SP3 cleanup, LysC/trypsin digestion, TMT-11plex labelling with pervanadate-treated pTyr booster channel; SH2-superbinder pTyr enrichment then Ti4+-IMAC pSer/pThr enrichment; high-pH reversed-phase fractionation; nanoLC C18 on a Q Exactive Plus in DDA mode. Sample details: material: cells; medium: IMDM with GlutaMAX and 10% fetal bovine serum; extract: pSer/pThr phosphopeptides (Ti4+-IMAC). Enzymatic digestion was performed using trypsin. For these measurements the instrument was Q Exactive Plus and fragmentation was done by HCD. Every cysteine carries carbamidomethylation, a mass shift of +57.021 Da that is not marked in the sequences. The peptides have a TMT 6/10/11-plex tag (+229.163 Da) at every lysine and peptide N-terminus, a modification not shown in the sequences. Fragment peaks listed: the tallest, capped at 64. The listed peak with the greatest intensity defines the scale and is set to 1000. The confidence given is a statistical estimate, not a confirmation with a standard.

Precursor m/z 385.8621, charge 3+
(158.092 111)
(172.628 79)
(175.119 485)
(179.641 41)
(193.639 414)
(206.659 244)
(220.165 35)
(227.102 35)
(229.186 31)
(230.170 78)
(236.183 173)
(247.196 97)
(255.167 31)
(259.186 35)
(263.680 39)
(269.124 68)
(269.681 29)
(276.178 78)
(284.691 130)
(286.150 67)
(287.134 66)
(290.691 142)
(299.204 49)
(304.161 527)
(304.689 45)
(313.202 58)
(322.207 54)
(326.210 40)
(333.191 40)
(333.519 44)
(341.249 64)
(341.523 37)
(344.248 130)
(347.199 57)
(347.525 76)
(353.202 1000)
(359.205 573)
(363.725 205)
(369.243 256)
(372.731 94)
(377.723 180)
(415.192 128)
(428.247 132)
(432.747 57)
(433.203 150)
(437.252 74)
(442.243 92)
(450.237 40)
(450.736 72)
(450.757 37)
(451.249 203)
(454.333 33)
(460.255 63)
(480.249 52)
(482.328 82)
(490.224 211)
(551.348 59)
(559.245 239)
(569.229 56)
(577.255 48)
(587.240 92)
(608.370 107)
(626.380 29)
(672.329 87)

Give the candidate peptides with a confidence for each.
RLS(+79.97)GEER (prob. 0.95)

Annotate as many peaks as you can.
mz,ion
158.092,y(1)-NH3
175.119,y(1)
193.639,b(1)(2+)
230.170,tag ion
284.691,b(3)-H3PO4(2+)
286.150,y(2)-H2O
287.134,y(2)-NH3
304.161,y(2)
313.202,b(4)-H3PO4(2+)
353.202,precursor-H3PO4(3+)
377.723,b(5)-H3PO4(2+)
415.192,y(3)-H2O
433.203,y(3)
442.243,b(6)-H3PO4(2+)
482.328,b(2)-NH3
490.224,y(4)
559.245,y(5)-H3PO4
672.329,y(6)-H3PO4